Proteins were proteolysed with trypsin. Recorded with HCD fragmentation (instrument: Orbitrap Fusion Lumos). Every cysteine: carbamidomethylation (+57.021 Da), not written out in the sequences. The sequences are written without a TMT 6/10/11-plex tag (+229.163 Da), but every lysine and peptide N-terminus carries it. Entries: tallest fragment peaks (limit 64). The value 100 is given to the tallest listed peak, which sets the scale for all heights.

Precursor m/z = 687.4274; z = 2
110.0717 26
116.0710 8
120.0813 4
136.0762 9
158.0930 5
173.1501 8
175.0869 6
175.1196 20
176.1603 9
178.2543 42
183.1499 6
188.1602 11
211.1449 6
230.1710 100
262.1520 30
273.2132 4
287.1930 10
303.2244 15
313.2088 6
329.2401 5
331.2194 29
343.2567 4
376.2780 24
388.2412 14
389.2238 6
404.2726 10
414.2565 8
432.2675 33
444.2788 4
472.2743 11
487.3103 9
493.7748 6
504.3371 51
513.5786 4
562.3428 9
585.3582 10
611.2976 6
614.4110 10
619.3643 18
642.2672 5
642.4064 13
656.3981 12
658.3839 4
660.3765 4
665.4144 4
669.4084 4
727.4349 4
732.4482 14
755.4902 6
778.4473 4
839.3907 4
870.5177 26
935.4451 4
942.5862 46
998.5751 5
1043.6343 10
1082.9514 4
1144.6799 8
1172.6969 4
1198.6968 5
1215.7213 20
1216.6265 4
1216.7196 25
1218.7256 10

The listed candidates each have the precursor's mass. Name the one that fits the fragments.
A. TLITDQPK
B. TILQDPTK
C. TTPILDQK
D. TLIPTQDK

C, TTPILDQK.

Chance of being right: 99%
Labelled peaks: whole tag at 230.1710, a1 at 303.2244, b1 at 331.2194, y1 at 376.2780, a2 at 404.2726, b2-H2O at 414.2565, b2 at 432.2675, y2-NH3 at 487.3103, y2 at 504.3371, a4 at 614.4110, y3 at 619.3643, b4 at 642.4064, y4 at 732.4482, b5 at 755.4902, b6 at 870.5177, y6 at 942.5862, b7 at 998.5751, y7 at 1043.6343